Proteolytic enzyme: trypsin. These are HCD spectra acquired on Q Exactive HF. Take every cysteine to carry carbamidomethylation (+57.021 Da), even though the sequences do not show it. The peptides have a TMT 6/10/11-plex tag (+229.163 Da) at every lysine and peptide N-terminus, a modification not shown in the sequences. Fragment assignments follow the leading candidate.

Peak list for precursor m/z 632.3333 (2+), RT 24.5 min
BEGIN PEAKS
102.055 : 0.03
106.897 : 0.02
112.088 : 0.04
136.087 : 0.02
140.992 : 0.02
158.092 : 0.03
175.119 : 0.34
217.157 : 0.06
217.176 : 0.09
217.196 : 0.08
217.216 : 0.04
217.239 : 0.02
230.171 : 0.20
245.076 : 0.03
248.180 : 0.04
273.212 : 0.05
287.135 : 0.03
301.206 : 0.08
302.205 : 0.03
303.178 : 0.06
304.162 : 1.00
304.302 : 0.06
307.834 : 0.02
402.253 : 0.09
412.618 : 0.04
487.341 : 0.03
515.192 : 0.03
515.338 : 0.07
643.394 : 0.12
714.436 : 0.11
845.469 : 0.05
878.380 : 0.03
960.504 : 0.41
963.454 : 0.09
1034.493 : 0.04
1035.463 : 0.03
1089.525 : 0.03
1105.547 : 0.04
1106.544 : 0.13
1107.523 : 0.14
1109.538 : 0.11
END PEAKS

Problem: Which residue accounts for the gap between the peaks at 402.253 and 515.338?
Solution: The residue matching the gap of 113.085 is leucine or isoleucine (L/I), residue mass 113.084.

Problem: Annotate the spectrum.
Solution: {"175.119": "y1", "304.162": "y2", "963.454": "y8", "301.206": "b1", "402.253": "b2", "515.338": "b3", "643.394": "b4", "714.436": "b5", "845.469": "b6", "960.504": "b7", "1089.525": "b8", "158.092": "y1-NH3", "287.135": "y2-NH3", "273.212": "a1", "487.341": "a3", "245.076": "internal DE", "102.055": "imm. E", "112.088": "imm. R-NH3", "230.171": "intact tag"}

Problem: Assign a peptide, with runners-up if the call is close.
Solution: ATLQAMDER [99%]

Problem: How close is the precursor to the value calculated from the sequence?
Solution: Theoretical m/z 632.3319; mass error +2.3 ppm.

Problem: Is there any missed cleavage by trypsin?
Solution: No site was missed.